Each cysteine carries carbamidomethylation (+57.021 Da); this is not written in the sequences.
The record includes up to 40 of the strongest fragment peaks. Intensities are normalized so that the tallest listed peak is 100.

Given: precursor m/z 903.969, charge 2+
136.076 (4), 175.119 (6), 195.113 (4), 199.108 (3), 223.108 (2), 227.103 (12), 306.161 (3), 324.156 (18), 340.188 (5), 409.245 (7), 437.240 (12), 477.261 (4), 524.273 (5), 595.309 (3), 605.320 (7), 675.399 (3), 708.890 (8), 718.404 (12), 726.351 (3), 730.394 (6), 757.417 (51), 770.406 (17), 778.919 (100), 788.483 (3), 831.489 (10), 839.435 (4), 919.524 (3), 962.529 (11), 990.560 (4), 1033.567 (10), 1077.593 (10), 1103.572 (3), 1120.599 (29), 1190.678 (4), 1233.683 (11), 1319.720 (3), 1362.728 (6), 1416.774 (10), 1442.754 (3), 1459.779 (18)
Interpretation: YSPPEISAMILQK[+43.0058]MR
Estimated confidence: 90%
Modified residues: carbamylation on K13
Calculated mass: 1805.9168 Da
Share of listed intensity explained: 74%
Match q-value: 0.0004
Source protein: Chaperone protein DnaK (dnaK, A0A0S4KWA8)
Protein positions: 110-124
Order not fixed by the main ion series: Y1-S2
Peak assignments: 136.076 is Y immonium; 175.119 is y1; 195.113 is PP internal; 199.108 is PE-28 internal; 223.108 is a2; 227.103 is PE internal; 306.161 is y2; 324.156 is PPE internal; 340.188 is PEI internal; 437.240 is PPEI internal; 477.261 is y3; 524.273 is PPEIS internal; 595.309 is PPEISA internal; 605.320 is y4; 718.404 is y5; 730.394 is y12^2; 770.406 is y13-17^2; 778.919 is y13^2; 831.489 is y6; 962.529 is y7; 1033.567 is y8; 1103.572 is y9-17; 1120.599 is y9; 1233.683 is y10; 1362.728 is y11; 1442.754 is y12-17; 1459.779 is y12

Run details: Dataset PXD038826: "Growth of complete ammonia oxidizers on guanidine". The specimen is from Candidatus Nitrospira inopinata. Proteomics of the comammox bacterium Nitrospira inopinata grown on guanidine or ammonium as sole substrate. The design compares protein expression between the two substrate treatments, with replicate cultures. Enzyme: trypsin. The peptide ions were fragmented by HCD; the mass spectrometer was Q Exactive HF.